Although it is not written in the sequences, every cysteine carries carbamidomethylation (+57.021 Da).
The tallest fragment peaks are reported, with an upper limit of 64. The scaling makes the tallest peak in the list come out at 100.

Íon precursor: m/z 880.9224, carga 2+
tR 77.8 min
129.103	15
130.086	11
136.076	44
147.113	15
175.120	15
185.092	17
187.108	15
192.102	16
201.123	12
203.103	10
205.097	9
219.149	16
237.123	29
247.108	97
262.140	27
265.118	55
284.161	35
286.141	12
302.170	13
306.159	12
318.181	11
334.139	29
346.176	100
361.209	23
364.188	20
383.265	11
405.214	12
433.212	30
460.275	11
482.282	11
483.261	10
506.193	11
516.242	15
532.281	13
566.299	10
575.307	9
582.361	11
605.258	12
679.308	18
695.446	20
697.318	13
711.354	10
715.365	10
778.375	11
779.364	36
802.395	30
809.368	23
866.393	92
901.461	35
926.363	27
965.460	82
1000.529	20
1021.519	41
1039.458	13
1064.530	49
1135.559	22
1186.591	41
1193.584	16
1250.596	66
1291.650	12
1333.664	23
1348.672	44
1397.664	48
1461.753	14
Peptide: YTVFGEVVSGM[Oxidation]DVVDK, firm
Chemical formula: C78H121N17O27S; Calculated mass: 1759.8339 Da; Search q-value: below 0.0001; Measured neutral mass: 1759.830 Da; Residues whose order the peaks leave open: Y1-T2, G10-M11
Peak identities:
| m/z | ion |
|---|---|
| 147.113 | y1 |
| 262.140 | y2 |
| 361.209 | y3 |
| 460.275 | y4 |
| 575.307 | y5 |
| 779.364 | y7 |
| 866.393 | y8 |
| 965.460 | y9 |
| 1064.530 | y10 |
| 1193.584 | y11 |
| 1250.596 | y12 |
| 1397.664 | y13 |
| 265.118 | b2 |
| 364.188 | b3 |
| 697.318 | b6 |
| 129.103 | y1-H2O |
| 130.086 | y1-NH3 |
| 715.365 | y7-CH4SO |
| 802.395 | y8-CH4SO |
| 901.461 | y9-CH4SO |
| 1000.529 | y10-CH4SO |
| 1186.591 | y12-CH4SO |
| 1333.664 | y13-CH4SO |
| 247.108 | b2-H2O |
| 346.176 | b3-H2O |
| 679.308 | b6-H2O |
| 778.375 | b7-H2O |
| 237.123 | a2 |
| 187.108 | int(VS) |
| 201.123 | int(TV) |
| 205.097 | int(FG) |
| 286.141 | int(GEV) |
| 334.139 | int(FGE) |
| 405.214 | int(TVFG) |
| 433.212 | int(VFGE) |
| 136.076 | Y immonium |

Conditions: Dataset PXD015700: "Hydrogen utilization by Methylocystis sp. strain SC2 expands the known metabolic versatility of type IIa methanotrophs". In terms of species, the sample is from Methylocystis hydrogenophila. Conditions of this sample: strain: SC2; material: cells. The digestion used trypsin. Instrument: Q Exactive.